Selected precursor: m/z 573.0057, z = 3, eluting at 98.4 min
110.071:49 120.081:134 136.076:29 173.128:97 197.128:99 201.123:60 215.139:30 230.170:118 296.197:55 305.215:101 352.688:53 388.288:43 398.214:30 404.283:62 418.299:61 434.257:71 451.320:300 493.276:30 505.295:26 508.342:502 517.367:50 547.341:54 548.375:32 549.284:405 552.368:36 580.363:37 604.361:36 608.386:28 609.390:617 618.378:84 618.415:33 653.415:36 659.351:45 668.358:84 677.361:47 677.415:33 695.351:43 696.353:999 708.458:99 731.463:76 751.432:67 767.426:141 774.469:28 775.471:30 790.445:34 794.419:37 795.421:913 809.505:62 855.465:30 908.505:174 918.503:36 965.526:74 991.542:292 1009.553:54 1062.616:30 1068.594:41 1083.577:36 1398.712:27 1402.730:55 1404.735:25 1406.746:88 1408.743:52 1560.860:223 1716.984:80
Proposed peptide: (tmtpro)-EDFVLTVTGK(tmtpro) - 99%
PTMs: a TMTpro tag on the N-terminus and a TMTpro tag on K10 | Formula: C66[13C]14H131N13[15N]4O23 | Calculated mass: 1715.9955 Da | Precursor error: -0.1 ppm | Matched intensity: 71% | Cleavages seen: 9 of 9 | Measured neutral mass: 1715.995 Da | Order not fixed by the main ion series: none
Fragment assignments: 120.08 (F immonium), 173.13 (internal-TV-CO), 197.13 (internal-LT-H2O), 201.12 (internal-TV), 215.14 (internal-LT), 296.20 (y3-H2O 2+), 305.22 (intact tag), 434.26 (b1), 451.32 (y1), 508.34 (y2), 549.28 (b2), 609.39 (y3), 668.36 (a3), 696.35 (b3), 708.46 (y4), 767.43 (a4), 795.42 (b4), 809.51 (y5), 908.51 (b5), 991.54 (b6-H2O), 1009.55 (b6)

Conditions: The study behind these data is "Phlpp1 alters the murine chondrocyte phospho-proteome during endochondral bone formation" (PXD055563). The material is from Mus musculus. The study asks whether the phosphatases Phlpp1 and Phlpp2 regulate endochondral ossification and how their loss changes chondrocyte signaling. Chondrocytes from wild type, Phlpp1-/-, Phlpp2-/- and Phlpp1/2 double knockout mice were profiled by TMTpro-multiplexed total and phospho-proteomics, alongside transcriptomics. Conditions of this sample: material: chondrocytes; extract: total protein (unenriched); fraction: 08. Enzyme used for proteolysis: trypsin. Data acquired on Orbitrap Fusion Lumos.